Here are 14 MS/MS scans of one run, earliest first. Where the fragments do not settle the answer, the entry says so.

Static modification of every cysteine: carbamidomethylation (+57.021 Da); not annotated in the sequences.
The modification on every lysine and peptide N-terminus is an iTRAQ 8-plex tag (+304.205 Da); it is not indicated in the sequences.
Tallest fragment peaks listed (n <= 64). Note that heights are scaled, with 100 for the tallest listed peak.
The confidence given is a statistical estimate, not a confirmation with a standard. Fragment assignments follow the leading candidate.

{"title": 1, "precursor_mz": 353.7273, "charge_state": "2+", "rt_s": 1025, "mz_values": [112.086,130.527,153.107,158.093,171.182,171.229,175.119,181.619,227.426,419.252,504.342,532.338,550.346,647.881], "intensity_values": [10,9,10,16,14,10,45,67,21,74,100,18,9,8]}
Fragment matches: no ion series assigned
Candidate: not identified

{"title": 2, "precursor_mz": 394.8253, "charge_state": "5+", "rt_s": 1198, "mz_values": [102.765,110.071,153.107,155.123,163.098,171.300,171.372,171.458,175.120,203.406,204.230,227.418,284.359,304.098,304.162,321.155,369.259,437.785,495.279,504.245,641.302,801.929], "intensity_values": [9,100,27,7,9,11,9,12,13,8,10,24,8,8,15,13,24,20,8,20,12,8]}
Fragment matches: 175.120 y(1) +R | 304.162 y(2) +E | 504.245 y(4) +AE | 641.302 y(5) +H | 321.155 y(5)^2+ | 369.259 b(1)^2+ +K | 437.785 b(2)^2+ +H | 110.071 imm H
Candidate: KHLENVHAEER (high)

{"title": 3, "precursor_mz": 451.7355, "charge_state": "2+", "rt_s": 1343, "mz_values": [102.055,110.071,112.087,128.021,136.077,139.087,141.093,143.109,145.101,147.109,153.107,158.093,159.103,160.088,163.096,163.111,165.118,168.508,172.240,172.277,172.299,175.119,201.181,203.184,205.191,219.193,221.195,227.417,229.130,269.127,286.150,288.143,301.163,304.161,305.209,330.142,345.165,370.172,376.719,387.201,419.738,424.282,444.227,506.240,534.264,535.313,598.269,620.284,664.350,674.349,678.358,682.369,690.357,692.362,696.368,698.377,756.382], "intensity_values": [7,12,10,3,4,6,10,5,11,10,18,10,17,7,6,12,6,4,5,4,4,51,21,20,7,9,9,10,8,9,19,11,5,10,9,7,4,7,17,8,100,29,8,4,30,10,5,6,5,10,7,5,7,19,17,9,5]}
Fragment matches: no ion series assigned
Candidate: unassigned

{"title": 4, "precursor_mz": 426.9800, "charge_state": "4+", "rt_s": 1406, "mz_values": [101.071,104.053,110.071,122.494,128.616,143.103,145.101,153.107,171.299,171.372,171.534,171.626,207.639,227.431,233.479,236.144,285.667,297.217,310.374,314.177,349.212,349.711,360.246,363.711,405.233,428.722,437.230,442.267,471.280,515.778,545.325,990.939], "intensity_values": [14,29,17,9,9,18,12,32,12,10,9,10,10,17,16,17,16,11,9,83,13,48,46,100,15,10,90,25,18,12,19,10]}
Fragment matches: no ion series assigned
Candidate: unassigned

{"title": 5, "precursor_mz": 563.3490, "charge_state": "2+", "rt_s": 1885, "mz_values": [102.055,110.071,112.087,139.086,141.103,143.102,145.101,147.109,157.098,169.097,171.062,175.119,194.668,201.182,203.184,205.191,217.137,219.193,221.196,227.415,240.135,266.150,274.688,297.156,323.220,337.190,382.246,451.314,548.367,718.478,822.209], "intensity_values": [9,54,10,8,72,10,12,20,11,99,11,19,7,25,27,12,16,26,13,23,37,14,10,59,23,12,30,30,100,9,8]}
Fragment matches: no ion series assigned
Candidate: unknown

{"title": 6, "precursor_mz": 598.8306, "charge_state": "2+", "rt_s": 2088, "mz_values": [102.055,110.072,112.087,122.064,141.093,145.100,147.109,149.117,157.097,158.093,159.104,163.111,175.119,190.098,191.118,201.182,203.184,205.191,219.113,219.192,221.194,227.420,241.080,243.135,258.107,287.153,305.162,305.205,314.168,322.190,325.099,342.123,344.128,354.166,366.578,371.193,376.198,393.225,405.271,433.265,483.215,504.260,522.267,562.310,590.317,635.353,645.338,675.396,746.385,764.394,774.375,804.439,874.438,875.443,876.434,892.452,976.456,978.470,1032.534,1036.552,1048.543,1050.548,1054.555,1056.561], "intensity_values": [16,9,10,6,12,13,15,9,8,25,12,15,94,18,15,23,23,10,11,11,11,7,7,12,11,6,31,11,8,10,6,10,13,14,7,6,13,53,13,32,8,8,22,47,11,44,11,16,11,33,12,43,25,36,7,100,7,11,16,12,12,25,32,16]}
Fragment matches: 175.119 y(1) +R | 322.190 y(2) +F | 393.225 y(3) +A | 522.267 y(4) +E | 635.353 y(5) +L | 764.394 y(6) +E | 433.265 b(1) +Q | 562.310 b(2) +E | 675.396 b(3) +L | 804.439 b(4) +E | 158.093 y(1)-NH3 | 305.162 y(2)-NH3 | 376.198 y(3)-NH3 | 504.260 y(4)-H2O | 746.385 y(6)-H2O | 405.271 a(1) | 590.317 parent-NH3^2+ | 191.118 internal-AF-CO | 219.113 internal-AF | 243.135 internal-EL | 102.055 imm E | 112.087 imm R-NH3
Candidate: QELEAFR (high)

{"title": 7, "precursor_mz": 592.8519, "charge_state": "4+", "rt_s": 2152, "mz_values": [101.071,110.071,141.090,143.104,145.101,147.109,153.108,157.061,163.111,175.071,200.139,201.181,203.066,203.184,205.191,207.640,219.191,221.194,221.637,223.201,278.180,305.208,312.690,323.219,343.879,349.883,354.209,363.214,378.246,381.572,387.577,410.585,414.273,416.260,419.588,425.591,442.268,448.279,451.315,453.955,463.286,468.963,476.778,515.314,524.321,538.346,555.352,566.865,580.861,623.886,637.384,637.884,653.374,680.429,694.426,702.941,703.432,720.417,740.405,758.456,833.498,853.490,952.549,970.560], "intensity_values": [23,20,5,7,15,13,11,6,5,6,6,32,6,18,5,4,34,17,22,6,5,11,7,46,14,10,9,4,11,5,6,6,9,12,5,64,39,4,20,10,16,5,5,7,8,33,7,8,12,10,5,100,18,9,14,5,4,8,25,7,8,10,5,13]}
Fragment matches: no ion series assigned
Candidate: unassigned

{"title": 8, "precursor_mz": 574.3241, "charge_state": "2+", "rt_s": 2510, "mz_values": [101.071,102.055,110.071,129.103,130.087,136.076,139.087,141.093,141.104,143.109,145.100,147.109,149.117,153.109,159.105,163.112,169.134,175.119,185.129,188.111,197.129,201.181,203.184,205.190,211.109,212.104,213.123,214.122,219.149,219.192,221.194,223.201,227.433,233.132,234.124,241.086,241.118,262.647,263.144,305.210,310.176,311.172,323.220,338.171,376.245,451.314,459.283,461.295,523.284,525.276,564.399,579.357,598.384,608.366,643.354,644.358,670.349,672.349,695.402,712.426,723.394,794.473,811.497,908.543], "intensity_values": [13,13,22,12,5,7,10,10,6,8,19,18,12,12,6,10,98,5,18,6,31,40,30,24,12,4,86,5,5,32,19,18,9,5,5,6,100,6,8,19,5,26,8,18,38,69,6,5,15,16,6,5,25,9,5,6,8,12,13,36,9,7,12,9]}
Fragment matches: no ion series assigned
Candidate: unknown

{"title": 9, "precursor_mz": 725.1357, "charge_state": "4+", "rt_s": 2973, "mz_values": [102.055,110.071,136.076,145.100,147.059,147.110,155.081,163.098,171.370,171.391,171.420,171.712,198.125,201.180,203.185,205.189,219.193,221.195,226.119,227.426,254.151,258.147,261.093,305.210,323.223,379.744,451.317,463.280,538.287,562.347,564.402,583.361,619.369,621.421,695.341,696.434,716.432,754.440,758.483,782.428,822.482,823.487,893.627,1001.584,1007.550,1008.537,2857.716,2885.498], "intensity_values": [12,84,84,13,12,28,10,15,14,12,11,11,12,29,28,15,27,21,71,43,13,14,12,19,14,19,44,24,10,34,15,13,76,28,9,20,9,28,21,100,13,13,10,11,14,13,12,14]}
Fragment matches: no ion series assigned
Candidate: no peptide assigned

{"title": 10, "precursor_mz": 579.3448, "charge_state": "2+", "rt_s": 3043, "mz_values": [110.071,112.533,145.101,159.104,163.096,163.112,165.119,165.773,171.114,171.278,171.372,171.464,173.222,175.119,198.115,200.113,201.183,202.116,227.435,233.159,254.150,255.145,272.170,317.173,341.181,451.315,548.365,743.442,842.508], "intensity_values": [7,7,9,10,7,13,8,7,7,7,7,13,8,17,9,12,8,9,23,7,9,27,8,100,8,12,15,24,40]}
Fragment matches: no ion series assigned
Candidate: unidentified

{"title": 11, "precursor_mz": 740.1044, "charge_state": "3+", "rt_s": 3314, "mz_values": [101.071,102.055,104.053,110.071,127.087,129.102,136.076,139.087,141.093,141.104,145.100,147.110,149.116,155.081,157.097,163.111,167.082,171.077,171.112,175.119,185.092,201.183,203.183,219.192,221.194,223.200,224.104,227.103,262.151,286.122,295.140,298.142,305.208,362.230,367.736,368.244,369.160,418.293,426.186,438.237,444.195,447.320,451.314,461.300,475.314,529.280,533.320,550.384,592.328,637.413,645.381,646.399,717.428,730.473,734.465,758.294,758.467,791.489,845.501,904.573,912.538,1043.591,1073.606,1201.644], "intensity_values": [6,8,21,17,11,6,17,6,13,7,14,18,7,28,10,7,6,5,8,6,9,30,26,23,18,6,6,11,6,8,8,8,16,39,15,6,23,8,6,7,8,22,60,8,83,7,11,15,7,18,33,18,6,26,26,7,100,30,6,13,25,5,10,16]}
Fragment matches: 451.314 y(1) +K | 550.384 y(2) +V | 637.413 y(3) +S | 734.465 y(4) +P | 367.736 y(4)^2+ | 791.489 y(5) +G | 904.573 y(6) +L | 362.230 b(1) +G | 475.314 b(2) +I | 645.381 b(4) +P(ox)G | 758.467 b(5) +L | 912.538 b(7) +PG | 1201.644 b(10) +MTG | 447.320 a(2) | 730.473 a(5) | 127.087 internal-PG-CO | 155.081 internal-PG | 157.097 internal-PS-CO | 167.082 internal-PS-H2O | 171.112 internal-GL | 185.092 internal-PS | 286.122 internal-PGM | 104.053 imm M | 305.208 cleaved tag
Candidate: GIP(ox)GLPGMTGILGPSVK (very high)

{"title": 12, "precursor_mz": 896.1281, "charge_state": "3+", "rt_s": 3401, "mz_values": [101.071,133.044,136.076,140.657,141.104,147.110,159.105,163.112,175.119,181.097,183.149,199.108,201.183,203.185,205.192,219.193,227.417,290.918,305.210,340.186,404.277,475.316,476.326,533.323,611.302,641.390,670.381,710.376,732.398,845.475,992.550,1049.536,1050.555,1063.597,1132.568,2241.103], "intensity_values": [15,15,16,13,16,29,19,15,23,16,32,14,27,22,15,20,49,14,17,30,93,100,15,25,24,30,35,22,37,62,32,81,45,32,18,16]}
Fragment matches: 175.119 y(1) +R | 611.302 y(4) +YLC | 710.376 y(5) +V | 1049.536 y(8) +PLE | 404.277 b(1) +V | 475.316 b(2) +A | 732.398 b(4) +PC | 845.475 b(5) +I | 992.550 b(6) +F | 1063.597 b(7) +A | 181.097 internal-PT-H2O | 199.108 internal-PT | 340.186 internal-PLE | 101.071 imm Q | 133.044 imm C(cam) | 136.076 imm Y | 305.210 cleaved tag
Candidate: VAPCIFAPTTQM(ox)PLEVYLCR (very high)

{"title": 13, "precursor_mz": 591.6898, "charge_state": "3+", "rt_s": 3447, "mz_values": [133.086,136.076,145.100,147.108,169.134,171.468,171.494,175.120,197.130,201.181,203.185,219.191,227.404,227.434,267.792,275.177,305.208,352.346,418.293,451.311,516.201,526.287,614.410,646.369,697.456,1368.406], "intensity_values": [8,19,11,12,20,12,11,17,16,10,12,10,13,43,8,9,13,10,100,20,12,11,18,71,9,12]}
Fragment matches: no ion series assigned
Candidate: unassigned

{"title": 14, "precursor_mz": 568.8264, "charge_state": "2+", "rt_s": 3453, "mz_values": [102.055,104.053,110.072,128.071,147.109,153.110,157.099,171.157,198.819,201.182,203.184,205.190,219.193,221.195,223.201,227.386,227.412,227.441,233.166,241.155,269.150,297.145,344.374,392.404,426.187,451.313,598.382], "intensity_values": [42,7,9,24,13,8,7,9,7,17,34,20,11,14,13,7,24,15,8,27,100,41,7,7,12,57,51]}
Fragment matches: no ion series assigned
Candidate: none found

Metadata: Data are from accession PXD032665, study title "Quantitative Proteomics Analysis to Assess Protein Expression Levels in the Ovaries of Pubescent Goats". In terms of species, the sample is from Capra hircus. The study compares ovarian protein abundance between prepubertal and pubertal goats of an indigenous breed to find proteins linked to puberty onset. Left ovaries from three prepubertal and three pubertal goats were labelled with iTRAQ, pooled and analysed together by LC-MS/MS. Sample conditions: strain: Anhui white goat; material: ovary; itraq mix: prepubertal and pubertal ovaries. Proteins were subjected to digestion with trypsin. MS instrument: Q Exactive HF.